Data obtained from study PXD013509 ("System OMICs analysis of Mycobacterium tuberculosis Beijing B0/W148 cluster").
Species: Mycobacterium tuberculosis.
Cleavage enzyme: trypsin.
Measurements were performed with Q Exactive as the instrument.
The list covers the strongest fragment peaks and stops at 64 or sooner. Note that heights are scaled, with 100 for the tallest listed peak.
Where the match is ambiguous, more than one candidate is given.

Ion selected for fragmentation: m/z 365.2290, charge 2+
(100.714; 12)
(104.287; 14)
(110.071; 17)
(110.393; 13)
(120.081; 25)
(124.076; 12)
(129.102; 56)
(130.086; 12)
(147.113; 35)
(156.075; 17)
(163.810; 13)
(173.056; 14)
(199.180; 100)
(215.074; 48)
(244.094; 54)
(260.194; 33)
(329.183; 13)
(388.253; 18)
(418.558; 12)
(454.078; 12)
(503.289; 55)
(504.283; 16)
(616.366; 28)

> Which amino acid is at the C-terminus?
Lysine, symbol K.

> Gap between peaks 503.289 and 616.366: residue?
Gap 113.077: leucine or isoleucine (L/I), residue mass 113.084.

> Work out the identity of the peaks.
{"147.113": "y1", "260.194": "y2", "388.253": "y4", "503.289": "y5", "616.366": "y6", "129.102": "y1-H2O", "130.086": "y1-NH3", "199.180": "a2", "173.056": "internal-DG", "244.094": "internal-DGA"}

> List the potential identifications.
LIDGALK, 0.99

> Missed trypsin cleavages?
Zero.

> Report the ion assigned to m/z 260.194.
Peak m/z 260.194 -> y2: the last 2 residues (LK), charge 1+.